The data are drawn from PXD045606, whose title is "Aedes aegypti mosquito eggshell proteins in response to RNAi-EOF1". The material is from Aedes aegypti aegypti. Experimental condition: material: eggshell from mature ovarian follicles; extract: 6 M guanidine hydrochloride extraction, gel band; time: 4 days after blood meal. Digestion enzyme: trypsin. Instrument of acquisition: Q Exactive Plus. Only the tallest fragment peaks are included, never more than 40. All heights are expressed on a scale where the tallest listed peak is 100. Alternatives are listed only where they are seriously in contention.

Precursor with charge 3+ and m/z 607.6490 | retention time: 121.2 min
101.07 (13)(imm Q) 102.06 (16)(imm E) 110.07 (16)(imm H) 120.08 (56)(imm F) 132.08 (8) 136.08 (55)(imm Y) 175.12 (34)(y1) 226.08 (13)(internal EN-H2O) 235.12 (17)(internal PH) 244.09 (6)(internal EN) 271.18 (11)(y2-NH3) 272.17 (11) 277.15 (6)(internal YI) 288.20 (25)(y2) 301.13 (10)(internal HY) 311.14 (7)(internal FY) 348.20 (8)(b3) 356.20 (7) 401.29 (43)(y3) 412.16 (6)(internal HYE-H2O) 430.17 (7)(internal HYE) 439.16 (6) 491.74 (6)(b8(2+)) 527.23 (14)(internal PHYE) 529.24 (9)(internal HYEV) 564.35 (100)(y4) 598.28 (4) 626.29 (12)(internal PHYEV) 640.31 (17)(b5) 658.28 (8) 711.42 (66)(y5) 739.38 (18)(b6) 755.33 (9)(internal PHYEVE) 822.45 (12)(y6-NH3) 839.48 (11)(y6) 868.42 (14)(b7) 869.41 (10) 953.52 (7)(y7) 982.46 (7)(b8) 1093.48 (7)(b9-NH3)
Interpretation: LPHYEVENQFYILR, almost certain
Modified residues: none; Monoisotopic mass: 1819.9257 Da; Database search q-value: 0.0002; Source protein: Uncharacterized protein (110678777, A0A6I8U4P4); Position in protein: 280-293; Observed mass: 1819.925 Da; Order taken from the database: L1-H3, Y4-E5